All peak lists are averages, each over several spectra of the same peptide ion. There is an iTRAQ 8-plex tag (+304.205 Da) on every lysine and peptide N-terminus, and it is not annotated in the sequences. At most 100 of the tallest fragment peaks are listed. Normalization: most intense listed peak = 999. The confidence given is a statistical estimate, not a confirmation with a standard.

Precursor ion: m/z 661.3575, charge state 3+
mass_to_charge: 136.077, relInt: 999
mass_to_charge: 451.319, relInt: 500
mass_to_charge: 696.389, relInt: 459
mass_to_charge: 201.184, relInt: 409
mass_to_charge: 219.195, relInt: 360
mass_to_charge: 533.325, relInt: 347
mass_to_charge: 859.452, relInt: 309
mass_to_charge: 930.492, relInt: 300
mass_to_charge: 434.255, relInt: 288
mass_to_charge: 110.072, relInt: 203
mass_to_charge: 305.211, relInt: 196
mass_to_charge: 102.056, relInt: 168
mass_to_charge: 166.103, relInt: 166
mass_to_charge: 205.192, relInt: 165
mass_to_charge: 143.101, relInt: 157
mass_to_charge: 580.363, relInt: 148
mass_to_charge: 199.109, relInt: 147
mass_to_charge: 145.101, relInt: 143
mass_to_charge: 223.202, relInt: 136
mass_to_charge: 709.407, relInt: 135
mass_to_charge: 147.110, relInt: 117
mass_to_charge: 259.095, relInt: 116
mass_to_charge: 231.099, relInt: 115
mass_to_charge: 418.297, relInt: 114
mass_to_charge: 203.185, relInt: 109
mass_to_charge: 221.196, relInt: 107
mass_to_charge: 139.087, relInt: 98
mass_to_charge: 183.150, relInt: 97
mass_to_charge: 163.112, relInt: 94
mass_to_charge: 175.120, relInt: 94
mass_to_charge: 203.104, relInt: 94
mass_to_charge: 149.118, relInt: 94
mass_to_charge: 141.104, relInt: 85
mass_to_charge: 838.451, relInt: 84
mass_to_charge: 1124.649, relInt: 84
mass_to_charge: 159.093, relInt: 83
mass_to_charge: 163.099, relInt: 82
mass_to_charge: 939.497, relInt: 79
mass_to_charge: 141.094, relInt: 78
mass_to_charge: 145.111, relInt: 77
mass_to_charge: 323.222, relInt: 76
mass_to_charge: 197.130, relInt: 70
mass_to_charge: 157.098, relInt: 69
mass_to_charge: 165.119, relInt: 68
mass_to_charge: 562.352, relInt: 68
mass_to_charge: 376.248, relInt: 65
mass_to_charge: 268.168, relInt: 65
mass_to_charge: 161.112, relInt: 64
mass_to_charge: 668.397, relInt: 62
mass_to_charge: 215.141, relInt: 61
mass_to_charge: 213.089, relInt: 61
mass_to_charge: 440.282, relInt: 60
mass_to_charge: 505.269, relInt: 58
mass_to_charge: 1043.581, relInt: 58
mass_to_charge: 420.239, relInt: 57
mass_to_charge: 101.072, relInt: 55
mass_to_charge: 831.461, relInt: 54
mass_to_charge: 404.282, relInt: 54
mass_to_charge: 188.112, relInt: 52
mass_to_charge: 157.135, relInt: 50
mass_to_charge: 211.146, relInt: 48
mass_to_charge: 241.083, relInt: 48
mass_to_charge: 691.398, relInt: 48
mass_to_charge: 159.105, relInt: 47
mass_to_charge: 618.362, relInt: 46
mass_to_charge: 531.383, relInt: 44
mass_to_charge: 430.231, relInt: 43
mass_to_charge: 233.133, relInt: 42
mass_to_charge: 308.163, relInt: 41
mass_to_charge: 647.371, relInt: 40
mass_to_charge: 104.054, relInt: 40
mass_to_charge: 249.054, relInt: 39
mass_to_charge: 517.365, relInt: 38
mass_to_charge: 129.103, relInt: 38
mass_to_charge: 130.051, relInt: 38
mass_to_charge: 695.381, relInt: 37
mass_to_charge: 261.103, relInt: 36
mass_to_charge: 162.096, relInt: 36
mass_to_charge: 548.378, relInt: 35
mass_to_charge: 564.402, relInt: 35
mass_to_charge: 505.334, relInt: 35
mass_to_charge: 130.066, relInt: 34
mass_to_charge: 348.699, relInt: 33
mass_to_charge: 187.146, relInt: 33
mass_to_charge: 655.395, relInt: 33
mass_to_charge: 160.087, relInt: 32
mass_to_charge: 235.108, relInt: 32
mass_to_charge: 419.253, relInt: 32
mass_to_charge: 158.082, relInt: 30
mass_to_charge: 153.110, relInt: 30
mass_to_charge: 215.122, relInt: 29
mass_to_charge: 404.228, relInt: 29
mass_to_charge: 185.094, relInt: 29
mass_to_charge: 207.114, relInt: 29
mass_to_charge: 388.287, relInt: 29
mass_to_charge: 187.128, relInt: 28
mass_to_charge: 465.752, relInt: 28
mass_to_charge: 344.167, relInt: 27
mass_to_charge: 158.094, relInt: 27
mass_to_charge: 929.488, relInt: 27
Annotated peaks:
451.319	y1 +K
580.363	y2 +E
709.407	y3 +E
838.451	y4 +E
939.497	y5 +T
434.255	b1 +E
533.325	b2 +V
696.389	b3 +Y
859.452	b4 +Y
930.492	b5 +A
1043.581	b6 +L
562.352	y2-18
691.398	y3-18
505.334	a2
668.397	a3
831.461	a4
102.056	immonium E
136.077	immonium Y
305.211	intact tag
Match: EVYYALTEEEK (0.99)
Explained intensity: 42% | Bond coverage: 10 of 10 | Protein: DNA topoisomerase 4 subunit B (parE, P20083) | Protein positions: 534-544 | Species: Escherichia coli

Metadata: The sample analysed here came from Escherichia coli. Fragmentation was carried out by HCD.